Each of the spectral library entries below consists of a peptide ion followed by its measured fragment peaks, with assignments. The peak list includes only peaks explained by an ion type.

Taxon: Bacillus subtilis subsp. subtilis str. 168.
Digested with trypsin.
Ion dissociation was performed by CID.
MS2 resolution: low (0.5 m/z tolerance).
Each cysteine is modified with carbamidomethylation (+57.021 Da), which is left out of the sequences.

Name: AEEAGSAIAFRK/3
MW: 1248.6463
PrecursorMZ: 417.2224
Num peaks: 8
173.2 6 a_2
201.0 9 b_2
261.2 3 y_4^2
286.1 10 y_2-NH3
425.4 3 y_8^2
460.9 12 y_9^2
525.4 100 y_10^2
590.0 7 y_11^2
Estimated probability: 99%

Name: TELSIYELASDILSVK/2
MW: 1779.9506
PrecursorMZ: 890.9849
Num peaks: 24
333.2 19 y_3
413.1 10 b_4-H2O
446.3 8 y_4
526.3 12 b_5-H2O
674.5 28 y_6
689.4 12 b_6-H2O
761.4 76 y_7
775.8 8 y_14^2
818.3 13 b_7-H2O
819.4 8 b_7-H2O iso1
832.5 81 y_8
931.5 14 b_8-H2O
945.6 39 y_9
949.4 15 b_8
1020.6 16 b_9
1074.7 35 y_10
1237.7 100 y_11
1350.9 9 y_12
1430.8 16 b_13-H2O
1437.9 17 y_13
1448.7 50 b_13
1535.8 8 b_14
1616.8 31 b_15-H2O
1634.8 30 b_15
Estimated probability: 99%